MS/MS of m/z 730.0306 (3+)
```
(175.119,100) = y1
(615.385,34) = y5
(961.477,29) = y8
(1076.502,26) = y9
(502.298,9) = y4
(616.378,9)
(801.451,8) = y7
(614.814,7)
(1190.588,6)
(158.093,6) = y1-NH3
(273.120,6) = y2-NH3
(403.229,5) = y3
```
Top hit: SRRPESTNAIDC(cam)ADLVIDR
How sure: 90%
Molecular formula: C88H150N30O33S
Error: -0.1 ppm
Explained intensity: 91%
Bond coverage: 7 of 18
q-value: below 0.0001
Stretches of unproven order: S1-I10, A13-D14, I17-D18

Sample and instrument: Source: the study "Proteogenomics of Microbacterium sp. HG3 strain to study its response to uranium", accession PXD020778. The sample derives from Microbacterium sp. The sample: strain: HG3. Proteins were subjected to digestion with trypsin. Spectra from Q Exactive HF.